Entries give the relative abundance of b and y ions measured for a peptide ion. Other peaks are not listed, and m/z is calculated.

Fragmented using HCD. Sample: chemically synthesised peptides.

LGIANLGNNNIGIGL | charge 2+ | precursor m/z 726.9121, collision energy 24
```
	132.102=0.10 y1+
	171.113=0.26 b2+
	189.123=0.84 y2+
	284.197=0.12 b3+
	302.207=0.23 y3+
	355.234=0.13 b4+
	359.229=0.39 y4+
	469.277=0.16 b5+
	472.313=0.13 y5+
	582.361=0.14 b6+
	586.356=0.03 y6+
	639.382=0.03 b7+
	700.399=0.04 y7+
	753.425=0.03 b8+
	814.442=0.02 y8+
	867.468=0.04 b9+
	871.463=0.07 y9+
	981.511=0.33 b10+
	984.547=0.06 y10+
	1094.595=0.46 b11+
	1098.590=0.07 y11+
	1151.617=1.00 b12+
	1169.627=0.01 y12+
	1264.701=0.17 b13+
	1321.722=0.08 b14+
```

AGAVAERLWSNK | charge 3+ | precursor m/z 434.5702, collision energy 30
```
	129.066=0.43 b2+
	147.113=0.24 y1+
	200.103=0.28 b3+
	261.156=0.15 y2+
	299.171=0.04 b4+
	348.188=0.17 y3+
	402.230=0.04 y6++
	466.751=0.11 y7++
	502.270=1.00 y8++
	534.267=0.07 y4+
	551.804=0.65 y9++
	587.322=0.39 y10++
	615.833=0.86 y11++
	647.351=0.03 y5+
	803.452=0.04 y6+
	932.495=0.08 y7+
	1003.532=0.25 y8+
	1102.600=0.04 y9+
```

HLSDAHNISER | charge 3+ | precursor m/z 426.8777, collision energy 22
```
	175.119=0.07 y1+
	251.150=0.26 b2+
	331.156=0.39 b6++
	378.193=0.14 y6++
	388.178=0.46 b7++
	391.194=0.25 y3+
	413.712=1.00 y7++
	444.720=0.12 b8++
	453.209=0.52 b4+
	471.225=0.02 y8++
	504.278=0.28 y4+
	514.741=0.54 y9++
	524.246=0.26 b5+
	552.757=0.04 b10++
	571.283=0.47 y10++
	618.321=0.56 y5+
	661.305=0.03 b6+
```

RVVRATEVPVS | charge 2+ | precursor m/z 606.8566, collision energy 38
```
	106.050=0.02 y1+
	205.118=0.07 y2+
	256.177=0.08 b2+
	302.171=0.46 y3+
	342.219=0.04 b6++
	355.245=0.02 b3+
	401.239=0.02 y4+
	406.741=1.00 b7++
	456.275=0.28 b8++
	504.801=0.46 b9++
	511.346=0.01 b4+
	554.335=0.23 b10++
	812.474=0.08 b7+
	911.542=0.06 b8+
	957.536=0.03 y9+
	1056.605=0.06 y10+
```

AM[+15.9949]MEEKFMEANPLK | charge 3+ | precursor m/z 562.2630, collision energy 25
```
	147.113=0.07 y1+
	219.080=0.18 b2+
	350.120=0.03 b3+
	357.250=0.08 y3+
	401.710=0.01 y7++
	442.188=0.01 b7++
	471.293=0.03 y4+
	475.244=0.02 y8++
	479.163=0.02 b4+
	507.708=0.01 b8++
	539.292=0.04 y9++
	542.330=0.10 y5+
	572.230=0.02 b9++
	603.813=0.10 y10++
	607.748=0.02 b10++
	608.205=0.02 b5+
	664.770=0.02 b11++
	668.334=0.16 y11++
	671.372=0.16 y6+
	733.855=1.00 y12++
	736.300=0.02 b6+
	802.413=0.10 y7+
	807.372=0.07 y13++
	883.369=0.04 b7+
	949.481=0.07 y8+
	1077.576=0.01 y9+
```

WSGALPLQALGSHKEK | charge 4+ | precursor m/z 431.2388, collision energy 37
```
	147.113=0.36 y1+
	271.158=0.08 y4++
	274.119=0.18 b2+
	276.155=0.27 y2+
	314.674=0.08 y5++
	331.140=0.33 b3+
	343.185=0.30 y6++
	399.727=0.24 y7++
	402.177=0.51 b4+
	403.231=0.03 y11+++
	404.250=0.37 y3+
	435.246=0.13 y8++
	515.261=0.70 b5+
	541.309=0.24 y4+
	555.817=0.04 y10++
	604.343=0.04 y11++
	612.314=0.20 b6+
	628.341=0.20 y5+
	685.363=1.00 y6+
	798.447=0.40 y7+
	869.484=0.40 y8+
	997.543=0.09 y9+
	1110.627=0.03 y10+
```

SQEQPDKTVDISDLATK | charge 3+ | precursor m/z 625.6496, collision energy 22
```
	216.098=0.39 b2+
	248.160=0.02 y2+
	319.198=0.01 y3+
	345.140=0.15 b3+
	374.216=0.05 y7++
	431.729=0.05 y8++
	432.282=0.03 y4+
	457.714=0.15 b8++
	473.199=0.21 b4+
	481.264=0.03 y9++
	507.249=0.29 b9++
	547.309=0.08 y5+
	564.762=0.30 b10++
	595.835=0.04 y11++
	621.304=0.17 b11++
	634.341=0.42 y6+
	664.820=0.04 b12++
	701.875=0.77 y13++
	722.334=0.02 b13++
	747.425=0.19 y7+
	765.904=0.19 y14++
	813.374=0.05 b7+
	814.394=0.02 b15++
	830.425=0.91 y15++
	862.452=1.00 y8+
	914.421=0.16 b8+
	961.520=0.07 y9+
	1013.490=0.08 b9+
	1128.517=0.09 b10+
```

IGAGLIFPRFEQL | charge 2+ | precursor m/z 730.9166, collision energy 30
```
	132.102=0.02 y1+
	171.113=0.24 b2+
	242.150=0.19 b3+
	260.160=0.03 y2+
	299.171=0.61 b4+
	412.255=0.43 b5+
	525.340=0.08 b6+
	665.369=0.03 b12++
	672.408=0.02 b7+
	692.373=0.04 y5+
	789.425=0.66 y6+
	925.562=0.02 b9+
	936.494=1.00 y7+
	1049.578=0.78 y8+
	1072.630=0.01 b10+
	1162.662=0.10 y9+
	1201.673=0.05 b11+
	1219.683=0.17 y10+
	1290.720=0.05 y11+
	1329.731=0.01 b12+
	1347.742=0.13 y12+
```

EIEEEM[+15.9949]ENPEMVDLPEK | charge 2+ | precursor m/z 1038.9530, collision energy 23
```
	147.113=0.04 y1+
	243.134=0.02 b2+
	276.155=0.02 y2+
	372.177=0.06 b3+
	373.208=1.00 y3+
	486.292=0.20 y4+
	501.219=0.06 b4+
	601.319=0.44 y5+
	630.262=0.09 b5+
	700.388=0.24 y6+
	777.297=0.07 b6+
	788.847=0.04 y13++
	831.428=0.11 y7+
	853.368=0.07 y14++
	906.340=0.13 b7+
	917.890=0.20 y15++
	960.471=0.02 y8+
	1020.383=0.24 b8+
	1057.523=0.76 y9+
	1171.566=0.28 y10+
	1246.478=0.06 b10+
	1300.609=0.13 y11+
	1377.518=0.06 b11+
	1447.644=0.11 y12+
	1476.587=0.11 b12+
	1576.687=0.06 y13+
	1591.614=0.04 b13+
	1704.698=0.09 b14+
	1705.729=0.09 y14+
```